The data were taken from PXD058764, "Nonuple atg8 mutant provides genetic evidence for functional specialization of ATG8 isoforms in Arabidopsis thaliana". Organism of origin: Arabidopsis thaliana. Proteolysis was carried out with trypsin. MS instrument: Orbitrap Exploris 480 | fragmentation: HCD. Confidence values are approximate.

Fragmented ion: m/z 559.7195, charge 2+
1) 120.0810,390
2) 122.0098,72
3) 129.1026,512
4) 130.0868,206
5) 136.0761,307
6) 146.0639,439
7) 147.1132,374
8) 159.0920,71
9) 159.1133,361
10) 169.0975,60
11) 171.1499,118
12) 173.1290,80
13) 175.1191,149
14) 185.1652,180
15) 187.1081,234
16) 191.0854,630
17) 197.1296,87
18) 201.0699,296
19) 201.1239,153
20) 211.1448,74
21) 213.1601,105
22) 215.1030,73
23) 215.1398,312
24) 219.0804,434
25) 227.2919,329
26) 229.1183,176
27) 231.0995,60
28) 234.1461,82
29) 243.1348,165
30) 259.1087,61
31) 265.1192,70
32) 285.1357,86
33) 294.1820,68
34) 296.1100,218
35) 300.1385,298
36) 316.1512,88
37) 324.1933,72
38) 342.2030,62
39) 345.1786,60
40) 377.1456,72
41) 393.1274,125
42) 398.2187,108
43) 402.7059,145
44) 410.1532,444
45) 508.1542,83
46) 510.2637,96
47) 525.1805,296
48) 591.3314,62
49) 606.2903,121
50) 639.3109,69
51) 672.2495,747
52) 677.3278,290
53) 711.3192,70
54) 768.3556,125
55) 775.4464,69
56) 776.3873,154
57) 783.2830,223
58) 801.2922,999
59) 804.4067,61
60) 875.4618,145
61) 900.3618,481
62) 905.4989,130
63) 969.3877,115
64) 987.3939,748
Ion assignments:
mz,ion
147.1132,y1
296.1100,y2
410.1532,y3
525.1805,y4
672.2495,y5
801.2922,y6
900.3618,y7
987.3939,y8
219.0804,b2
129.1026,y1-18
130.0868,y1-17
393.1274,y3-17
508.1542,y4-17
783.2830,y6-18
969.3877,y8-18
201.0699,b2-18
300.1385,b3-18
191.0854,a2
159.1133,internal SV-28
169.0975,internal SV-18
187.1081,internal SV
201.1239,internal VE-28
229.1183,internal VE
316.1512,internal SVE
377.1456,internal FDN
120.0810,imm F
What it could be:
* MSVEFDNC[Methylthio]K: high, 99%
Theoretical neutral mass: 1117.4242 Da; Precursor error: +0.2 ppm; Bonds covered: 8 of 8; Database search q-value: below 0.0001; Species: Arabidopsis thaliana; Observed mass: 1117.424 Da